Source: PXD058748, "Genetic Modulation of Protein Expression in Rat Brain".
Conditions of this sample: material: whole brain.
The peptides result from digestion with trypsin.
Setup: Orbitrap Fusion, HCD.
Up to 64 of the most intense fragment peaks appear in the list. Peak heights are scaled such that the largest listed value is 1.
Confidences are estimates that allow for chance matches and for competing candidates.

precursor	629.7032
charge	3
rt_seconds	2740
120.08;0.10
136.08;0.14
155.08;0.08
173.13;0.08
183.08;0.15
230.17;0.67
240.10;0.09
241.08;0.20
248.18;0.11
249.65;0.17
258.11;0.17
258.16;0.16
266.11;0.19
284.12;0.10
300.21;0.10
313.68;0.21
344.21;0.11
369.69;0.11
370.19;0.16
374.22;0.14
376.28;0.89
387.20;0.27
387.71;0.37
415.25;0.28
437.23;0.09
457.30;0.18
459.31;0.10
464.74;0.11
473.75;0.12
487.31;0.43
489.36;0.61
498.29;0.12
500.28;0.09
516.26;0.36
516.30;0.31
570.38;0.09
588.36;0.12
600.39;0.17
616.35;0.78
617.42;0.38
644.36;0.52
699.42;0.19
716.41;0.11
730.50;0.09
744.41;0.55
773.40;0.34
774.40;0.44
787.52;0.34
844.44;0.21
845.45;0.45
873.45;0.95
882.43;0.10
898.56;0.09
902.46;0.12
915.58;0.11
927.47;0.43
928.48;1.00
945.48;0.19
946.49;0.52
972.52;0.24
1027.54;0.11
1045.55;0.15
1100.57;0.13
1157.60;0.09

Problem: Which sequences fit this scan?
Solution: (tmt)-GSLEQEVQGLQLK(tmt) (99%)

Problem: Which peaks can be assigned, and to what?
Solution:
* 230.17 = cleaved tag
* 374.22 = b2
* 376.28 = y1
* 459.31 = a3
* 487.31 = b3
* 489.36 = y2
* 588.36 = a4
* 600.39 = y3-NH3
* 616.35 = b4
* 617.42 = y3
* 716.41 = a5
* 730.50 = y4
* 744.41 = b5
* 787.52 = y5
* 873.45 = b6
* 898.56 = y6-NH3
* 915.58 = y6
* 972.52 = b7
* 1100.57 = b8
* 1157.60 = b9

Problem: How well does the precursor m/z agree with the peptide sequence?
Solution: From the calculated m/z, 629.7032, an error of -0.1 ppm follows.